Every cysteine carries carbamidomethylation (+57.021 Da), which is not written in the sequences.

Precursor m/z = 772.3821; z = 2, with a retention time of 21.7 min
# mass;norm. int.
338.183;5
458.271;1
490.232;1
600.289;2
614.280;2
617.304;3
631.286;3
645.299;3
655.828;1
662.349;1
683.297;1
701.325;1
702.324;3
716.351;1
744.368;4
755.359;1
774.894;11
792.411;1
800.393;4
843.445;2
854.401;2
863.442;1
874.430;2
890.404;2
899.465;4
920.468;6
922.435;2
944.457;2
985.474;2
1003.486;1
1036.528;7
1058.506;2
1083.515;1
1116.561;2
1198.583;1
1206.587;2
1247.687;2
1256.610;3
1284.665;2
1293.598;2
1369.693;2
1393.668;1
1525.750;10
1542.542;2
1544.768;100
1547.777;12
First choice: SSLGYHVVTFDYR
Certainty: 0.99
Calculated monoisotopic mass: 1542.7467 Da; Explained intensity: 19%; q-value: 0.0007; Protein's organism: Mus musculus; Precursor neutral mass: 1542.750 Da; Peptide ends: one end was not made by the enzyme; Stretches of unproven order: G4-Y5, F10-D11, Y12-R13
Fragment assignments: [(338.183, "y2+"), (600.289, "y4+"), (701.325, "y5+"), (800.393, "y6+"), (899.465, "y7+"), (1036.528, "y8+"), (1256.610, "y10+"), (1369.693, "y11+"), (645.299, "b6+"), (744.368, "b7+"), (843.445, "b8+"), (1206.587, "b11+"), (490.232, "b5-H2O+"), (617.304, "a6+")]

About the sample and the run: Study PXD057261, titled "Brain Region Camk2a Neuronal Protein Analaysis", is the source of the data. Organism(s): Mus musculus. Camk2a+ excitatory neurons in mice were labelled in vivo with a cell-type-specific BONCAT tool (mutant PheRS expressed under Camk2a-Cre), brain regions were dissected, and labelled nascent proteins were enriched and analysed by LC-MS. These runs compare cortex from a BONCAT transgenic mouse with a wild-type background control to identify labelled neuronal proteins. Brain tissue sonicated in urea/SDS lysis buffer, lipid and nucleic acid removal, pre-clearing, enrichment of azide-labelled proteins on DBCO agarose beads, digestion, desalting; nanoElute C18 25 cm, 32 min gradient, timsTOF Pro DDA-PASEF. Conditions of this sample: extract: BONCAT-labelled protein enrichment (DBCO beads). For digestion, trypsin was used. The measurements were made on timsTOF Pro.